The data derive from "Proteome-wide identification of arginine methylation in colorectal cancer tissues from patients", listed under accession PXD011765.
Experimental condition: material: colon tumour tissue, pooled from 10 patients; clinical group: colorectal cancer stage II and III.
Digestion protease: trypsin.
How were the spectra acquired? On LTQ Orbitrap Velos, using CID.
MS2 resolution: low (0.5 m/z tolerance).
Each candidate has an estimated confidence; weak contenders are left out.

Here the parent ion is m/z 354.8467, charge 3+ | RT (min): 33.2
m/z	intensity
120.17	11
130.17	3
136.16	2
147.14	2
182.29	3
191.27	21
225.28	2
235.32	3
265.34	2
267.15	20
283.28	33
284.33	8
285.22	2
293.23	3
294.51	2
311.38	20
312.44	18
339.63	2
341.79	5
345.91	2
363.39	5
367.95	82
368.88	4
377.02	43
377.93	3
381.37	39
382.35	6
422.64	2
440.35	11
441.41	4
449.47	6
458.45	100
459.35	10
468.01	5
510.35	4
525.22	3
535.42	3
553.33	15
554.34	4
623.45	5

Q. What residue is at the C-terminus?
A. That is lysine (K).

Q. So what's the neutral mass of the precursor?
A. Neutral mass: 1061.518 Da; formula: (m/z − 1.00728) × 3.

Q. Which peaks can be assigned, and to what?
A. 147.14 [y1], 381.37 [y3], 468.01 [y8(2+)], 130.17 [y1-17], 191.27 [b3(2+) or y3(2+)], 120.17 [Imm-F], 382.35 [y3+i]

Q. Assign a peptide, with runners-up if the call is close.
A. KDHSVDSFK 0.85